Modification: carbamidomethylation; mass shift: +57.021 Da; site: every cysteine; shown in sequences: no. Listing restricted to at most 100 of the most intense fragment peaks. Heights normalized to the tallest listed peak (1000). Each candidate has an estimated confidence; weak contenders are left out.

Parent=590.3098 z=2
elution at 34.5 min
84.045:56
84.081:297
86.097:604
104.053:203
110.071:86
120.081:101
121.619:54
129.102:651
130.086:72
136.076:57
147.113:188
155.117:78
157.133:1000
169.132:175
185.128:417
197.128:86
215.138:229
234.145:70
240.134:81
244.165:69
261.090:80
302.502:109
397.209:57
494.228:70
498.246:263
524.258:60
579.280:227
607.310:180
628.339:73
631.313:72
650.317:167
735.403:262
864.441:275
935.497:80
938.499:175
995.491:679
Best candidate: AIMEKLEMSK (confidence 99%)
Molecular formula: C50H90N12O16S2; Backbone bonds with an ion: 7 of 9; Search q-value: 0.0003; Protein match: Plasma protease C1 inhibitor (SERPING1, P05155); Position in protein: 381-390; Protein's organism: Homo sapiens; Neutral mass: 1178.605 Da; Order not shown by the fragments: A1-I2, E7-M8
Ion assignments:
ion	m/z
y1	147.113
y2	234.145
y4	494.228
y5	607.310
y6	735.403
y7	864.441
y8	995.491
y8++	498.246
b2	185.128
y1-H2O	129.102
y1-NH3	130.086
a2	157.133
internal ME	261.090
imm. E-H2O	84.045
imm. K-NH3	84.081
imm. L/I	86.097
imm. M	104.053

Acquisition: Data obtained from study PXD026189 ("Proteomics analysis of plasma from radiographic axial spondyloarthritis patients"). This sample is of Homo sapiens origin. Plasma proteomics of biologic-naive axial spondyloarthritis patients before and during treatment with the TNF inhibitor adalimumab, sampled at baseline, day 3-5, week 2 and week 14. Patients were classified as responders or non-responders by ASAS20 at week 14 to find markers of treatment effect and response. Sample details: material: depleted plasma; treatment: adalimumab; clinical group: axial spondyloarthritis, non-responder. Peptides were generated by digestion with trypsin. Source instrument: Q Exactive HF.